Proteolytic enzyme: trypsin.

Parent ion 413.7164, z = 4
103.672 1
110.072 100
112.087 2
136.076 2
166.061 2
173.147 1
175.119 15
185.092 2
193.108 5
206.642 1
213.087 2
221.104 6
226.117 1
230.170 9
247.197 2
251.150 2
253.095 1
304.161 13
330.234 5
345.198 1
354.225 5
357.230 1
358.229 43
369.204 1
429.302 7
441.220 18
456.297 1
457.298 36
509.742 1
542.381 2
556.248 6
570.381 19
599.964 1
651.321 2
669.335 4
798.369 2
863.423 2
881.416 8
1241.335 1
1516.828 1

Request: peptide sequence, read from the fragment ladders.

Precursor m/z 413.7164, charge 4+, neutral mass 1650.836 Da.

The y ions, taken from the C-terminus, build up from water plus a proton (19.018):
y1 175.119: +156.101 = R
y2 304.161: +129.042 = E
y3 441.220: +137.059 = H
y4 556.248: +115.028 = D
y5 669.335: +113.087 = L/I
y6 798.369: +129.034 = E
From the final y ion to the full peptide (MH+): 853.47 = an open gap

b-ion ladder, read starting at the N-terminus, from a single proton (1.007):
b1 358.229: +357.222 = Q with the terminal +229.16
b2 457.298: +99.069 = V
b3 570.381: +113.083 = L/I

Between the cleavages of b 570.381 and y 798.369, by the precursor mass: 284.10 = possibly H + M(+15.99) (order not shown)

Sequence with mass gaps: [+229.1629]-QVL[284.10 Da]ELDHER. Mass does not tell L from I, so L stands for either.

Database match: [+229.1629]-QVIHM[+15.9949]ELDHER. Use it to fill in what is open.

HM[+15.9949] weighs 284.094, for the gap of 284.10.
The whole peptide comes to 1650.835 Da, against 1650.836 measured.

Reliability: high, 99%
Assignments: 110.072 -> immonium H, 112.087 -> immonium R-NH3, 175.119 -> y1, 230.170 -> tag ion, 251.150 -> int(IH), 253.095 -> int(DH), 304.161 -> y2, 330.234 -> a1, 354.225 -> b4^2+, 358.229 -> b1, 429.302 -> a2, 441.220 -> y3, 457.298 -> b2, 542.381 -> a3, 556.248 -> y4, 570.381 -> b3, 651.321 -> y5-H2O, 669.335 -> y5, 798.369 -> y6, 881.416 -> y7-CH4SO